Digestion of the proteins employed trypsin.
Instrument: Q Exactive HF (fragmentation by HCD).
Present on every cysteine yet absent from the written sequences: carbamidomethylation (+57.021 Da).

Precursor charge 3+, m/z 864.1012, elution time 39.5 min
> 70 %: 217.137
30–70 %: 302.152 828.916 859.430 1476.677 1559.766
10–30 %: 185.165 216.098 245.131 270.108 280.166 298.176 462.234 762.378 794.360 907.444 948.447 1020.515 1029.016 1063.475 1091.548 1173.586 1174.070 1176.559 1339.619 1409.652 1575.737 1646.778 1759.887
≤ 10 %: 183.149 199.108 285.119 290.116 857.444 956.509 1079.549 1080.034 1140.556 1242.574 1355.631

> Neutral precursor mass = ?
The neutral mass is 2589.282 Da, from (m/z − 1.00728) × 3.

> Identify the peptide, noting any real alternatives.
MIGMTPTVIAVHYLDQTEQWEK - 90%

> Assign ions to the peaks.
{"internal-TP": 199.11, "a2+": 217.14, "b2+": 245.13, "internal-PTV-H2O": 280.17, "internal-GMT": 290.12, "internal-PTV": 298.18, "b3+": 302.15, "y3+": 462.23, "y7+": 948.45, "y17-NH3++": 1020.52, "y17++": 1029.02, "y8+": 1063.48, "y18++": 1079.55, "y20++": 1173.59, "y9+": 1176.56, "y10+": 1339.62, "y11+": 1476.68, "y12+": 1575.74, "y13+": 1646.78, "y14+": 1759.89}

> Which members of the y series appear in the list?
y3, y7, y8, y9, y10, y11, y12, y13, y14, y17, y18 and y20.

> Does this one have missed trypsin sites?
No, none.

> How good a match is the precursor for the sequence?
From the calculated m/z, 864.0942, an error of +8.1 ppm follows.